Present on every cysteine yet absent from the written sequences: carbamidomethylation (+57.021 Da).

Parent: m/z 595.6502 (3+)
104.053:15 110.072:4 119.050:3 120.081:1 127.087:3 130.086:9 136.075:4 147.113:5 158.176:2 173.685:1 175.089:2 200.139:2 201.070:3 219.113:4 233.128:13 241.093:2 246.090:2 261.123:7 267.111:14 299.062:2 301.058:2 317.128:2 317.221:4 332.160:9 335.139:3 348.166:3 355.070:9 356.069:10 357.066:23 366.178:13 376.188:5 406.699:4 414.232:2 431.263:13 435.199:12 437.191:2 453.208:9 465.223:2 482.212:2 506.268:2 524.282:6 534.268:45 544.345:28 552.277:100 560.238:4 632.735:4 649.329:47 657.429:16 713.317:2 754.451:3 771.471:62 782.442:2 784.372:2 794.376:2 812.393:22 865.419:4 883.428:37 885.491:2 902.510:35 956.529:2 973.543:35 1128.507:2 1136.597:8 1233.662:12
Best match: HEVSVPYAMNLLNGIK
Assignment confidence: 99%
Modified residues: none
Chemical formula: C80H129N21O23S
Calculated monoisotopic mass: 1783.9291 Da
Precursor error: -0.2 ppm
Matched intensity: 85%
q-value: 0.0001
From protein: RNA-binding protein 7 (RBM7, Q9Y580)
Protein positions: 59-74
Organism: Homo sapiens
Observed mass: 1783.929 Da
Order not shown by the fragments: H1-E2, G14-I15
Annotated peaks: 104.053 (immonium M) | 110.072 (immonium H) | 130.086 (y1-NH3) | 136.075 (immonium Y) | 147.113 (y1) | 233.128 (internal-PY-CO) | 246.090 (internal-MN) | 261.123 (internal-PY) | 267.111 (b2) | 317.128 (internal-AMN) | 317.221 (y3) | 332.160 (internal-PYA) | 348.166 (b3-H2O) | 366.178 (b3) | 406.699 (b7²⁺) | 414.232 (y4-NH3) | 431.263 (y4) | 435.199 (b4-H2O) | 453.208 (b4) | 524.282 (a5) | 534.268 (b5-H2O) | 544.345 (y5) | 552.277 (b5) | 649.329 (b6) | 657.429 (y6) | 754.451 (y7-NH3) | 771.471 (y7) | 794.376 (b7-H2O) | 812.393 (b7) | 865.419 (b8-H2O) | 883.428 (b8) | 885.491 (y8-NH3) | 902.510 (y8) | 956.529 (y9-NH3) | 973.543 (y9) | 1128.507 (b10) | 1233.662 (y11)

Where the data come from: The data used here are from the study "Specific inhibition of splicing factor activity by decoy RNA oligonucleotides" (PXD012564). The sample material stems from Homo sapiens. Sample conditions: strain: HEK293; material: nuclear extract; extract: biotinylated RNA oligonucleotide pull-down. Protein cleavage by trypsin. Instrument used: Q Exactive. Fragment peaks have been charge-reduced to 1+ wherever their charge could be determined.